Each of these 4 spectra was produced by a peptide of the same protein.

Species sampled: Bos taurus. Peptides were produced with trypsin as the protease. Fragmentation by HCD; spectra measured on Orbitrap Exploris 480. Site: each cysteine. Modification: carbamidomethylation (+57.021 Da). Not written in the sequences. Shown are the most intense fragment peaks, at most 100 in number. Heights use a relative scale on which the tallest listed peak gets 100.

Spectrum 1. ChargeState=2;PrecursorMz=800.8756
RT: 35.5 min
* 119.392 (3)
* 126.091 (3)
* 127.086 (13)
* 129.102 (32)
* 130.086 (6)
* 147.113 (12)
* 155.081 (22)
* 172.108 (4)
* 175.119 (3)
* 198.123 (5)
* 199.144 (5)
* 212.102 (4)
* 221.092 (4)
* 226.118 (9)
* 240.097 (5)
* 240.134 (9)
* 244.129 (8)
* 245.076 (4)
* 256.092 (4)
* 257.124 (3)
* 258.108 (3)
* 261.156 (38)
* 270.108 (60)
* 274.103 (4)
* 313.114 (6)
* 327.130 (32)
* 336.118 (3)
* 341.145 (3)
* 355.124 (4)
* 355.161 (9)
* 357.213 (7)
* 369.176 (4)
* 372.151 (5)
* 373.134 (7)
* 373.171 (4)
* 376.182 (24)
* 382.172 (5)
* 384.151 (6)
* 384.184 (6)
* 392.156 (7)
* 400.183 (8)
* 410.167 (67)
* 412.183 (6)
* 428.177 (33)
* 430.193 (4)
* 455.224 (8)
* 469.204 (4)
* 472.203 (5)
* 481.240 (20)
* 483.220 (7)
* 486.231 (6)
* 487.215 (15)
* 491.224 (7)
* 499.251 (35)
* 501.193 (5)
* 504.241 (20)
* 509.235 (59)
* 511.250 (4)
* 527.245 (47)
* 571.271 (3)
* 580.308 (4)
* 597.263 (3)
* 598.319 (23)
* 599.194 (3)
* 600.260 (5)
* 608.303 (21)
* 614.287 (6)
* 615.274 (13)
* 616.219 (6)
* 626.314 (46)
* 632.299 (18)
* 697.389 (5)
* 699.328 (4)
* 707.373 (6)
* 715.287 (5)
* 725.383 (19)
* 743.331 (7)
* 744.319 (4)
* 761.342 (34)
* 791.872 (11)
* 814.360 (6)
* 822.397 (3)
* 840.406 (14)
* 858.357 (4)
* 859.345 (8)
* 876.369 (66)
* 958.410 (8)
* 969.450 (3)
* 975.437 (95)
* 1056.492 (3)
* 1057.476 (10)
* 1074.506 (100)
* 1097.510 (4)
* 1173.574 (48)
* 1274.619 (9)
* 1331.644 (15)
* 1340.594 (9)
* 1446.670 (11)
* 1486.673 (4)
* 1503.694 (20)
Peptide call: PGDGTVVVDEQQDNK (confident, 99%)
Peak identities:
* 147.11 = y1+
* 261.16 = y2+
* 376.18 = y3+
* 504.24 = y4+
* 632.30 = y5+
* 761.34 = y6+
* 876.37 = y7+
* 975.44 = y8+
* 1074.51 = y9+
* 1173.57 = y10+
* 1274.62 = y11+
* 1331.64 = y12+
* 1446.67 = y13+
* 1503.69 = y14+
* 155.08 = b2+
* 270.11 = b3+
* 327.13 = b4+
* 428.18 = b5+
* 527.25 = b6+
* 626.31 = b7+
* 725.38 = b8+
* 840.41 = b9+
* 969.45 = b10+
* 1097.51 = b11+
* 1340.59 = b13+
* 129.10 = y1-H2O+
* 130.09 = y1-NH3+
* 244.13 = y2-NH3+
* 486.23 = y4-H2O+
* 487.22 = y4-NH3+
* 614.29 = y5-H2O+
* 615.27 = y5-NH3+
* 743.33 = y6-H2O+
* 744.32 = y6-NH3+
* 858.36 = y7-H2O+
* 859.35 = y7-NH3+
* 958.41 = y8-NH3+
* 1056.49 = y9-H2O+
* 1057.48 = y9-NH3+
* 1486.67 = y14-NH3+
* 410.17 = b5-H2O+
* 509.24 = b6-H2O+
* 608.30 = b7-H2O+
* 707.37 = b8-H2O+
* 822.40 = b9-H2O+
* 127.09 = a2+
* 400.18 = a5+
* 499.25 = a6+
* 598.32 = a7+
* 697.39 = a8+
* 791.87 = precursor-H2O++
* 199.14 = internal-VV
* 240.10 = internal-EQ-H2O
* 245.08 = internal-DE
* 256.09 = internal-DGT-H2O
* 257.12 = internal-QQ
* 258.11 = internal-EQ
* 274.10 = internal-DGT
* 355.12 = internal-DEQ-H2O
* 357.21 = internal-GTVV
* 372.15 = internal-QQD
* 373.13 = internal-DEQ
* 373.17 = internal-DGTV
* 472.20 = internal-VDEQ
* 501.19 = internal-DEQQ

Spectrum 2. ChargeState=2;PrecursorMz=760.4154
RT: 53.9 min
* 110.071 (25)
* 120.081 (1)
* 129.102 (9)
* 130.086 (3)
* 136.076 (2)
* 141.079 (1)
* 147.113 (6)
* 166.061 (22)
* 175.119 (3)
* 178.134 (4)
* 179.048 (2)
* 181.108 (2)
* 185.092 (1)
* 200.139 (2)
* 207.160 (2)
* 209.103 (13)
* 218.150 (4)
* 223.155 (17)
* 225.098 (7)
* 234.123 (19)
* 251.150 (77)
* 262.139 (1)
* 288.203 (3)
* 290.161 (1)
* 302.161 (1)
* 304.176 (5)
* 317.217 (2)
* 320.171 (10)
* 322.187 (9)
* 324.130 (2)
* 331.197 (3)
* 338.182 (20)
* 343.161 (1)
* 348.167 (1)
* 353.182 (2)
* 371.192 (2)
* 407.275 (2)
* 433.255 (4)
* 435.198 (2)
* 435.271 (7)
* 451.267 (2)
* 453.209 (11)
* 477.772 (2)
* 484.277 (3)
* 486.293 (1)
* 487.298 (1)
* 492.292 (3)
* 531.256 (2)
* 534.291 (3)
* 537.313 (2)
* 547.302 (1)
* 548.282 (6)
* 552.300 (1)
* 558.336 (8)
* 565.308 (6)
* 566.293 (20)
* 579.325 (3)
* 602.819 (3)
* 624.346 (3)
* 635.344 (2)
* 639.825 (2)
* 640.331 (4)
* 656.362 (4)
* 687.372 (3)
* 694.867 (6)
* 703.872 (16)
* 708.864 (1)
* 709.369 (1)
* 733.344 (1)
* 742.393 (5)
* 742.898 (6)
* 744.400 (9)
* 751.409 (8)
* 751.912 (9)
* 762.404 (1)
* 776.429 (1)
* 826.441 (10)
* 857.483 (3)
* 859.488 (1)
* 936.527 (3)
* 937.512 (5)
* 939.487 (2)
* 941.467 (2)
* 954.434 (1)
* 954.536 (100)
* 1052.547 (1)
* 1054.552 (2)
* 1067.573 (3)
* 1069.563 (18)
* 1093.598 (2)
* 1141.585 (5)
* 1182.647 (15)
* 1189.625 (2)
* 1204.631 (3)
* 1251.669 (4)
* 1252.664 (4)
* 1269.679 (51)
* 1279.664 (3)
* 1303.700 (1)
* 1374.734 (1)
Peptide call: LHSLDPLGEARPSK (confident, 99%)
Peak identities:
* 147.11 = y1+
* 331.20 = y3+
* 487.30 = y4+
* 558.34 = y5+
* 687.37 = y6+
* 744.40 = y7+
* 857.48 = y8+
* 954.54 = y9+
* 477.77 = y9++
* 1069.56 = y10+
* 1182.65 = y11+
* 1269.68 = y12+
* 635.34 = y12++
* 703.87 = y13++
* 251.15 = b2+
* 338.18 = b3+
* 451.27 = b4+
* 566.29 = b5+
* 776.43 = b7+
* 1189.63 = b11+
* 129.10 = y1-H2O+
* 130.09 = y1-NH3+
* 936.53 = y9-H2O+
* 937.51 = y9-NH3+
* 1251.67 = y12-H2O+
* 694.87 = y13-H2O++
* 320.17 = b3-H2O+
* 433.26 = b4-H2O+
* 548.28 = b5-H2O+
* 223.16 = a2+
* 751.41 = precursor-H2O++
* 185.09 = internal-PS
* 225.10 = internal-HS
* 371.19 = internal-LGEA
* 453.21 = internal-HSLD
* 624.35 = internal-PLGEAR
* 110.07 = imm(H)
* 751.91 = precursor-H2O++ isotope
* 1252.66 = y12-H2O+ isotope

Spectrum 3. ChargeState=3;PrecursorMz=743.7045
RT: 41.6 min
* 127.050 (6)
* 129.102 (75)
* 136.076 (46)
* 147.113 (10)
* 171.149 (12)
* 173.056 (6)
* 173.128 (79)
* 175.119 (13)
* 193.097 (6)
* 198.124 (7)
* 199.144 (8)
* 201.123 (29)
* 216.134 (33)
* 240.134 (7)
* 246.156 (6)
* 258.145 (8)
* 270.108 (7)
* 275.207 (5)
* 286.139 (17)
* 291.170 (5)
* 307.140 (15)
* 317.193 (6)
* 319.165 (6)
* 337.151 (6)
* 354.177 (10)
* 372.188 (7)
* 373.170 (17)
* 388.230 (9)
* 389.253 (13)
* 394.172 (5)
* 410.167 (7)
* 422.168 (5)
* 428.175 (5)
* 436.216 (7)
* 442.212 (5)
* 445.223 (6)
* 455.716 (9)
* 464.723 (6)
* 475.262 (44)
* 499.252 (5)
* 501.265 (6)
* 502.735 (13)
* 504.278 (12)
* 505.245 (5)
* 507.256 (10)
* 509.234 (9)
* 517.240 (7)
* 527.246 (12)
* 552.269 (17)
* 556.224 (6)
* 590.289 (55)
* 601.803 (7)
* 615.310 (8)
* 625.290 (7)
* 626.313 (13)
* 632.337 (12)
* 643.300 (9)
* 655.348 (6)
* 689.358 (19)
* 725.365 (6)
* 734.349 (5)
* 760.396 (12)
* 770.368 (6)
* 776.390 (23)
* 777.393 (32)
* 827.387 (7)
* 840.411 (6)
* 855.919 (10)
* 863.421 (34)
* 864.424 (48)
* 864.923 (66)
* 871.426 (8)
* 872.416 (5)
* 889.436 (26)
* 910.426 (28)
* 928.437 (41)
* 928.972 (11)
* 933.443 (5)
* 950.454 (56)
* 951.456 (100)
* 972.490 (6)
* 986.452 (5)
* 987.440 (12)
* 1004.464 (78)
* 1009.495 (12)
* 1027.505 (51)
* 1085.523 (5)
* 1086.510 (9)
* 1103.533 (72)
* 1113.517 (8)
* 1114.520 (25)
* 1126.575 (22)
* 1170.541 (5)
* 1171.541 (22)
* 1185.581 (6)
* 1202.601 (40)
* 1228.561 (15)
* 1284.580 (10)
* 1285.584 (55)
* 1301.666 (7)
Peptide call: GDLSKPGDGTVVVDEQQDNKK (confident, 99%)
Peak identities:
* 147.11 = y1+
* 275.21 = y2+
* 389.25 = y3+
* 504.28 = y4+
* 632.34 = y5+
* 760.40 = y6+
* 889.44 = y7+
* 445.22 = y7++
* 1004.46 = y8+
* 502.74 = y8++
* 1103.53 = y9+
* 552.27 = y9++
* 1202.60 = y10+
* 601.80 = y10++
* 1301.67 = y11+
* 864.92 = y16++
* 928.97 = y17++
* 972.49 = y18++
* 173.06 = b2+
* 286.14 = b3+
* 373.17 = b4+
* 501.27 = b5+
* 770.37 = b8+
* 827.39 = b9+
* 928.44 = b10+
* 464.72 = b10++
* 1027.51 = b11+
* 1126.58 = b12+
* 863.42 = b17++
* 129.10 = y1-H2O+
* 615.31 = y5-NH3+
* 372.19 = y6-NH3++
* 871.43 = y7-H2O+
* 872.42 = y7-NH3+
* 436.22 = y7-H2O++
* 986.45 = y8-H2O+
* 987.44 = y8-NH3+
* 1085.52 = y9-H2O+
* 1086.51 = y9-NH3+
* 1185.58 = y10-NH3+
* 855.92 = y16-H2O++
* 319.17 = b7-H2O++
* 910.43 = b10-H2O+
* 455.72 = b10-H2O++
* 1009.50 = b11-H2O+
* 258.15 = a3+
* 171.15 = internal-VV-CO
* 173.13 = internal-LS-CO
* 198.12 = internal-SK-H2O
* 199.14 = internal-VV
* 201.12 = internal-LS
* 216.13 = internal-SK
* 270.11 = internal-PGD
* 428.18 = internal-PGDGT
* 527.25 = internal-PGDGTV

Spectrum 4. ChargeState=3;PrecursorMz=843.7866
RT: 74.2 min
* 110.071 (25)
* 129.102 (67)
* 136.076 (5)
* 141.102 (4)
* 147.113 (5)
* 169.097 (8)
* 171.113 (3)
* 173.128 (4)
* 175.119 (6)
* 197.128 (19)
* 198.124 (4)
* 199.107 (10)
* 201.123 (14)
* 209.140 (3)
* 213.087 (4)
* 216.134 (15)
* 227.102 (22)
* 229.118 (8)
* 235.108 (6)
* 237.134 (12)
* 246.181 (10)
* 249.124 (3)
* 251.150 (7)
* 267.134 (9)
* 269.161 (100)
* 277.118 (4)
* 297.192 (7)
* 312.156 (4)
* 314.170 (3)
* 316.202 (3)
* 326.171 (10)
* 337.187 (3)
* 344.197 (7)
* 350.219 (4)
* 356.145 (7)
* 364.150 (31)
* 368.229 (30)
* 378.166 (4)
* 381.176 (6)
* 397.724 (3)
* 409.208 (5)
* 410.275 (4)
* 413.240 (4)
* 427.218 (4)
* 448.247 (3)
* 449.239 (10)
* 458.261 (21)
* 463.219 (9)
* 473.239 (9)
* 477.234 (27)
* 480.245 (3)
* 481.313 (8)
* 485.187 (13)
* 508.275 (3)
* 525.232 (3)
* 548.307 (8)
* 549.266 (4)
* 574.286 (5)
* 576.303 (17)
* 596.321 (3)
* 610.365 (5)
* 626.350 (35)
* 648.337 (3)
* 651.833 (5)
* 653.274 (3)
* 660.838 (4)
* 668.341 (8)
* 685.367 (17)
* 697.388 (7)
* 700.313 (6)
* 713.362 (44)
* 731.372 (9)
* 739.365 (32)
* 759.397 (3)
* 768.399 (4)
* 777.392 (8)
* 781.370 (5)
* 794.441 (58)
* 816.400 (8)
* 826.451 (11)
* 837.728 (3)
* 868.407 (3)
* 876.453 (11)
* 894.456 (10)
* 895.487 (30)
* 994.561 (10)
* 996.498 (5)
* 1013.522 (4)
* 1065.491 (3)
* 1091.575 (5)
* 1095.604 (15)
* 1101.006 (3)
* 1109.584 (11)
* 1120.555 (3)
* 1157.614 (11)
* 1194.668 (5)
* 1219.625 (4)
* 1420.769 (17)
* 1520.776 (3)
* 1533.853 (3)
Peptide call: SKPEEEPAKLPEVTVTPAPAPDVK (confident, 99%)
Peak identities:
* 147.11 = y1+
* 246.18 = y2+
* 458.26 = y4+
* 626.35 = y6+
* 697.39 = y7+
* 794.44 = y8+
* 397.72 = y8++
* 895.49 = y9+
* 448.25 = y9++
* 994.56 = y10+
* 1095.60 = y11+
* 548.31 = y11++
* 1194.67 = y12+
* 1420.77 = y14+
* 1533.85 = y15+
* 1157.61 = y22++
* 216.13 = b2+
* 700.31 = b6+
* 868.41 = b8+
* 996.50 = b9+
* 1109.58 = b10+
* 668.34 = b12++
* 768.40 = b14++
* 129.10 = y1-H2O+
* 198.12 = b2-H2O+
* 199.11 = b2-NH3+
* 1091.58 = b10-H2O+
* 759.40 = b14-H2O++
* 297.19 = internal-PAK
* 312.16 = internal-PDV
* 326.17 = internal-PEV
* 337.19 = internal-PAPA
* 356.15 = internal-PEE
* 381.18 = internal-PAPD
* 410.28 = internal-PAKL
* 427.22 = internal-PEVT
* 480.25 = internal-PAPDV
* 485.19 = internal-PEEE
* 549.27 = internal-PAPAPD
* 653.27 = internal-PEEEPA

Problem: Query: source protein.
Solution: Sodium/potassium/calcium exchanger 1 (SLC24A1, Q28139).

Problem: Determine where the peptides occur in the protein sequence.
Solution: GDLSKPGDGTVVVDEQQDNKK (620-640), PGDGTVVVDEQQDNK (625-639), LHSLDPLGEARPSK (670-683), SKPEEEPAKLPEVTVTPAPAPDVK (704-727).

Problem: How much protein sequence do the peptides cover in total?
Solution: They account for 59 of the protein's 1216 residues (5%).